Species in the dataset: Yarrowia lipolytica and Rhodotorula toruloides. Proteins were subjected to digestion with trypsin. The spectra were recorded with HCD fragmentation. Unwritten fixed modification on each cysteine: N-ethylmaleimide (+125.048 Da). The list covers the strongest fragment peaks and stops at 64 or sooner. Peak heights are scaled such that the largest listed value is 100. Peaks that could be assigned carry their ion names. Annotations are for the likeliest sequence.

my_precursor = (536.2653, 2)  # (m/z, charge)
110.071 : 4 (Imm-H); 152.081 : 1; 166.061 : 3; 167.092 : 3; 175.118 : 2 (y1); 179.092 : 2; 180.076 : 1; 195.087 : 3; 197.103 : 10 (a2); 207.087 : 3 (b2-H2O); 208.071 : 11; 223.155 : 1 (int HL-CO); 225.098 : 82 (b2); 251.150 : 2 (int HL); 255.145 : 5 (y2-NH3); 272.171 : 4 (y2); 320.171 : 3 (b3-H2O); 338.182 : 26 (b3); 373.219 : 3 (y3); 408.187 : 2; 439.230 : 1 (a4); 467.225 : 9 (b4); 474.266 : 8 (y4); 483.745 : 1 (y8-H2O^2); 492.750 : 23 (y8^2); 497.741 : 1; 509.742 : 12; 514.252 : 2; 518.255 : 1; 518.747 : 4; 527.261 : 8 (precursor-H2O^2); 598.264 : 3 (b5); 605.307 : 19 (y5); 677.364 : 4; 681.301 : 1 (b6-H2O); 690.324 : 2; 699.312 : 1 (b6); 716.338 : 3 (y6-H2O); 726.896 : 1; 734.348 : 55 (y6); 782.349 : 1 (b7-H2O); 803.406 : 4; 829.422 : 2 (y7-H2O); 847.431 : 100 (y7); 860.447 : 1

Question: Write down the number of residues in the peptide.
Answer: The peptide has 9 residues.

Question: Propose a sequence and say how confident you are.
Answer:
  SHLEMTTPR | confident, 99%